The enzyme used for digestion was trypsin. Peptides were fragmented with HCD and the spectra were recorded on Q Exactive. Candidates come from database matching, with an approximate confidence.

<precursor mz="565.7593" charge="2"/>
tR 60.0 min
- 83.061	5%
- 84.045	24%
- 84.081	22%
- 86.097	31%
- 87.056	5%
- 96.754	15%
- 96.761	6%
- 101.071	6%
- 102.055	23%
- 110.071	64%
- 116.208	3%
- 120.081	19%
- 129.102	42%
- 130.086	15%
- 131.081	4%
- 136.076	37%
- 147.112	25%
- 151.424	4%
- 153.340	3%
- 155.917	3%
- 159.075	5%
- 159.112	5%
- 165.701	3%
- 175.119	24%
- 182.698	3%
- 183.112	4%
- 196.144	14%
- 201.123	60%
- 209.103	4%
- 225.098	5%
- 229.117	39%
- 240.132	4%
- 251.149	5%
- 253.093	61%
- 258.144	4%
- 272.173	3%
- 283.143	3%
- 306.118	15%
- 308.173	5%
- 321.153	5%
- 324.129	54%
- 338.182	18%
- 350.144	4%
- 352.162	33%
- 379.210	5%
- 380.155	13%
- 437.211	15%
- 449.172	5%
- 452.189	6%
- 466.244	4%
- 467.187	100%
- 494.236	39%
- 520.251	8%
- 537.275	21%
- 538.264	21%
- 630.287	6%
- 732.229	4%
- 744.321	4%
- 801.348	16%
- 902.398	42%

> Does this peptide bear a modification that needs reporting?
Modifications to report: none.

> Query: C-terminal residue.
Arginine, R.

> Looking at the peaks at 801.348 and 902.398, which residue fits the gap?
The interval measures 101.050 and matches threonine (T), residue mass 101.048.

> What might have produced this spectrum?
  VETGNYEYR, 99%

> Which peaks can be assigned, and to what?
84.045 Imm-E-H2O, 87.056 Imm-N, 102.055 Imm-E, 136.076 Imm-Y, 175.119 y_1, 201.123 a_2, 229.117 b_2, 321.153 y_2-NH3, 338.182 y_2, 630.287 y_4, 801.348 y_6, 902.398 y_7

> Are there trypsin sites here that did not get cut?
The peptide contains none.